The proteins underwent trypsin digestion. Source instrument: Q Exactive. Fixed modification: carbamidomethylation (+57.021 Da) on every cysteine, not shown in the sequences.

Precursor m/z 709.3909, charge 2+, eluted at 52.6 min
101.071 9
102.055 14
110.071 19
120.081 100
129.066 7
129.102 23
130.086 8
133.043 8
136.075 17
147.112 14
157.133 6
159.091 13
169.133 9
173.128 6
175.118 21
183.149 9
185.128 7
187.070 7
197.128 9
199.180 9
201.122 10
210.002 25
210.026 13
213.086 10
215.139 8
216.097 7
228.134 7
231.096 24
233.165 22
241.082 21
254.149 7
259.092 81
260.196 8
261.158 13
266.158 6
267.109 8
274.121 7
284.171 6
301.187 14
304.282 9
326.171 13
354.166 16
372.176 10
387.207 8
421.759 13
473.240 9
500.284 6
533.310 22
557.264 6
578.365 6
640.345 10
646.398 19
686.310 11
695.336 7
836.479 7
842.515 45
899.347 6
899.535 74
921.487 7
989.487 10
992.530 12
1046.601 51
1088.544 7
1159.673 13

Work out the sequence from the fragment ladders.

For precursor m/z 709.3909 and charge 2+: neutral mass 1416.767 Da.

y series, C-terminal end first, starting from the mass of water plus a proton (19.018):
y1 147.112: +128.094 = K
y2 260.196: +113.084 = L/I
y4 533.310: +273.114 = a gap that fits C(+57.02) + L/I, or S + W (order open)
y5 646.398: +113.088 = L/I
y7 842.515: +196.117 = a gap that fits P + V (order open)
y8 899.535: +57.020 = G
y9 1046.601: +147.066 = F
Gap between the last y ion and the whole peptide (MH+): 371.17 = residues not identified by this step

We read the b series from the N-terminus, starting from a proton (1.007):
b2 259.092: +258.085 = a gap consistent with E + E
b3 372.176: +113.084 = L/I

Combined: [258.085 Da]LFG[196.117 Da]L[273.114 Da]LK. These steps give only the mass of each gap. L stands for leucine or isoleucine, which have the same mass.

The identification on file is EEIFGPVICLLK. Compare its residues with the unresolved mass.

258.085 = EE (calculated 258.085)
196.117 = PV (calculated 196.121)
273.114 = C[Carbamidomethyl]L (calculated 273.115)
Its calculated mass is 1416.769 Da, and the precursor gives 1416.767.

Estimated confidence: near certain, 99%
Interpreted peaks:
| m/z | ion |
|---|---|
| 102.06 | a1 |
| 120.08 | Imm-F |
| 129.10 | y1-H2O |
| 130.09 | y1-NH3 |
| 133.04 | Imm-C(cam) |
| 147.11 | y1 |
| 169.13 | int(PV-CO) |
| 197.13 | int(PV) |
| 231.10 | a2 |
| 233.17 | int(IF-CO) |
| 241.08 | b2-H2O |
| 254.15 | int(GPV) |
| 259.09 | b2 |
| 260.20 | y2 |
| 261.16 | int(IF) |
| 274.12 | int(IC) |
| 354.17 | b3-H2O |
| 372.18 | b3 |
| 387.21 | int(ICL) |
| 421.76 | y7 2+ |
| 533.31 | y4 |
| 646.40 | y5 |
| 842.52 | y7 |
| 899.54 | y8 |
| 1046.60 | y9 |